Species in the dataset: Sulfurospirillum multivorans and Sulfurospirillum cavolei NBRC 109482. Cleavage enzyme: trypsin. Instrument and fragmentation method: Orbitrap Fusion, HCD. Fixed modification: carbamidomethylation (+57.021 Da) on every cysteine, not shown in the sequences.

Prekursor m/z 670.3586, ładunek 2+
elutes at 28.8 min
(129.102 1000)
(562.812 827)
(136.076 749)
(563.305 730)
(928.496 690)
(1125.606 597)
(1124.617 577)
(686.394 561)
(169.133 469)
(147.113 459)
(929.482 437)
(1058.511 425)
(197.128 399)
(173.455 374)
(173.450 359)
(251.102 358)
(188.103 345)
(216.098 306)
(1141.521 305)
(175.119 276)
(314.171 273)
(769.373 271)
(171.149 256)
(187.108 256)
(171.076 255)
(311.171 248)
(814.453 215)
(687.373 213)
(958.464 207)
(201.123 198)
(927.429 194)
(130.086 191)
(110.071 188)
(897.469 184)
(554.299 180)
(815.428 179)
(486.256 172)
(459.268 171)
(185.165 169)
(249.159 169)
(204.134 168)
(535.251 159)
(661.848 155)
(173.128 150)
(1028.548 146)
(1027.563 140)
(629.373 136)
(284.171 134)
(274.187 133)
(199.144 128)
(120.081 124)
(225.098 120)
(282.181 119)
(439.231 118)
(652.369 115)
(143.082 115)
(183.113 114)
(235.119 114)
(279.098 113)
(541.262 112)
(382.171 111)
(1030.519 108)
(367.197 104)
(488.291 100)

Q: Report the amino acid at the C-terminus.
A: R = arginine.

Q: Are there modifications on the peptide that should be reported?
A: Nope.

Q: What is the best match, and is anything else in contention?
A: NTPVNQGGIGQVR (very strong)

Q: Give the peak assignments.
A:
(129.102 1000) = ?
(562.812 827) = y(11)^2
(136.076 749) = ?
(563.305 730) = ?
(928.496 690) = y(9)
(1125.606 597) = ?
(1124.617 577) = y(11)
(686.394 561) = y(7)
(169.133 469) = ?
(147.113 459) = ?
(929.482 437) = ?
(1058.511 425) = ?
(197.128 399) = ?
(173.455 374) = ?
(173.450 359) = ?
(251.102 358) = ?
(188.103 345) = a(2)
(216.098 306) = b(2)
(1141.521 305) = ?
(175.119 276) = y(1)
(314.171 273) = ?
(769.373 271) = ?
(171.149 256) = ?
(187.108 256) = ?
(171.076 255) = ?
(311.171 248) = int PVN
(814.453 215) = y(8)
(687.373 213) = ?
(958.464 207) = ?
(201.123 198) = ?
(927.429 194) = ?
(130.086 191) = ?
(110.071 188) = ?
(897.469 184) = ?
(554.299 180) = y(11)-NH3^2
(815.428 179) = ?
(486.256 172) = ?
(459.268 171) = y(4)
(185.165 169) = ?
(249.159 169) = ?
(204.134 168) = ?
(535.251 159) = ?
(661.848 155) = prec-NH3^2
(173.128 150) = ?
(1028.548 146) = ?
(1027.563 140) = y(10)
(629.373 136) = y(6)
(284.171 134) = ?
(274.187 133) = y(2)
(199.144 128) = ?
(120.081 124) = ?
(225.098 120) = ?
(282.181 119) = ?
(439.231 118) = int PVNQ
(652.369 115) = ?
(143.082 115) = ?
(183.113 114) = ?
(235.119 114) = ?
(279.098 113) = ?
(541.262 112) = ?
(382.171 111) = ?
(1030.519 108) = ?
(367.197 104) = ?
(488.291 100) = ?

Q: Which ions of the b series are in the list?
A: b2.

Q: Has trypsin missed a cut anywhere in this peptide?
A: No missed cleavages.

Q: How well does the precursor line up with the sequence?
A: Calculated m/z: 670.3575; error: +1.7 ppm.